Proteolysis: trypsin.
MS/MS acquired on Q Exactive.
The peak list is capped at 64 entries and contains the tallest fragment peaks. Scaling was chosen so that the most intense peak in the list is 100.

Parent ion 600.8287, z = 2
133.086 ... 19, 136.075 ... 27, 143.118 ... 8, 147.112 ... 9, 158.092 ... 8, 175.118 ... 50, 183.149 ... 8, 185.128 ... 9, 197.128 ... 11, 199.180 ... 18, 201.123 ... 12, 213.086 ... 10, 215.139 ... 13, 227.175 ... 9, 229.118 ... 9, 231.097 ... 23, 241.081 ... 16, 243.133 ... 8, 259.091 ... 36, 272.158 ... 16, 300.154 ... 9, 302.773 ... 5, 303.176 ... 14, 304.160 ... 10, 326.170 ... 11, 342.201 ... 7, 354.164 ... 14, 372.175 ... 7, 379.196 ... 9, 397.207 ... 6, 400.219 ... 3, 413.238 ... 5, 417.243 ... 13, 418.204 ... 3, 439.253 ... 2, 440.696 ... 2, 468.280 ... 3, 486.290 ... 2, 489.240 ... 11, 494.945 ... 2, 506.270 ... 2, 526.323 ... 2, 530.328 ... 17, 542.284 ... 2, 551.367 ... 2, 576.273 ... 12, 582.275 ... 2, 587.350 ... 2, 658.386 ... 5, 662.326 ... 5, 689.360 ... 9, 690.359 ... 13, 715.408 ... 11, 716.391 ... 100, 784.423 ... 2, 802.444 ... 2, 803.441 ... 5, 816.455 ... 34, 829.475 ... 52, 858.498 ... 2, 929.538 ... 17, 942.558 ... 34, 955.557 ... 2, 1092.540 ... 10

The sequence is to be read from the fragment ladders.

A precursor at m/z 600.8287 with charge 2+ means a neutral mass of 1199.643 Da.

The y-ion series, read from the C-terminus, with a start of 19.018 (water plus a proton):
y1 175.118: +156.100 = R
y2 304.160: +129.042 = E
y3 417.243: +113.083 = L/I
y4 530.328: +113.085 = L/I
y? 716.391: +186.063 = a gap that could be W, or A + D, or E + G
y? 829.475: +113.084 = L/I
y? 942.558: +113.083 = L/I
Last y ion to whole peptide (MH+): 258.09 = perhaps E + E

b series, read from the N-terminus, starting from a proton (1.007):
b2 259.091: +258.084 = perhaps E + E
b3 372.175: +113.084 = L/I

Partial sequence: {258.084}LL{186.063}LLER. L stands for leucine or isoleucine, which have the same mass.

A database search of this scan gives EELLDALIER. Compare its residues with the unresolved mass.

Gap 258.084 -> EE (258.085)
Gap 186.063 -> DA (186.064)
Total: 1199.640 Da calculated, 1199.643 Da from the precursor.

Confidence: firm, 99%
Peaks accounted for: 175.118 (y1), 304.160 (y2), 417.243 (y3), 530.328 (y4), 716.391 (y6), 829.475 (y7), 942.558 (y8), 259.091 (b2), 372.175 (b3), 158.092 (y1-NH3), 400.219 (y3-NH3), 241.081 (b2-H2O), 354.164 (b3-H2O), 582.275 (b5-H2O), 231.097 (a2), 185.128 (int. AL), 199.180 (int. LL-CO), 201.123 (int. LD-CO), 215.139 (int. EL-CO), 227.175 (int. LL), 229.118 (int. LD), 243.133 (int. EL), 300.154 (int. LDA), 342.201 (int. LLD), 413.238 (int. LLDA)